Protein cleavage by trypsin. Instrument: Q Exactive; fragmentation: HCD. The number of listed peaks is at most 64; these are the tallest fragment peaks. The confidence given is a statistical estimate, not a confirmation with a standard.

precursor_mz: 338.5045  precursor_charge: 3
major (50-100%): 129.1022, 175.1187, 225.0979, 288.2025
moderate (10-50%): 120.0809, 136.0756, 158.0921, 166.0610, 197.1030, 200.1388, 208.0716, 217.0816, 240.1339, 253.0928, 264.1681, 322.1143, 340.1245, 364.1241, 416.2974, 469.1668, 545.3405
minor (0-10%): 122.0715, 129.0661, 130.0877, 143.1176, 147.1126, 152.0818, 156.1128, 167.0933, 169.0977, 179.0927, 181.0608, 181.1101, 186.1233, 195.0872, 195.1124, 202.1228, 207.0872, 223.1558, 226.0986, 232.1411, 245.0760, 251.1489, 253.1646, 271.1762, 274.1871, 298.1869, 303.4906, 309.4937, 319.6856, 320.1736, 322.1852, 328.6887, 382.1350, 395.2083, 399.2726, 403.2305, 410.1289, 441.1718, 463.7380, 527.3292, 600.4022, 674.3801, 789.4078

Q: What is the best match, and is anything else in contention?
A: SHDEEKIR, 0.99

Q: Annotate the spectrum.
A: y1-NH3 158.0921, y1 175.1187, a2 197.1030, y3-NH3^2 200.1388, b2-H2O 207.0872, internal DE-CO 217.0816, b2 225.0979, b2 13C 226.0986, internal DE 245.0760, internal HD 253.0928, y4-H2O^2 264.1681, y2-NH3 271.1762, y2 288.2025, y7^3 309.4937, b3-H2O 322.1143, y5-H2O^2 328.6887, b3 340.1245, internal HDE-H2O 364.1241, internal HDE 382.1350, y6^2 395.2083, y3-NH3 399.2726, y3 416.2974, a4 441.1718, y7^2 463.7380, b4 469.1668, y4-H2O 527.3292, y4 545.3405, y5 674.3801, y6 789.4078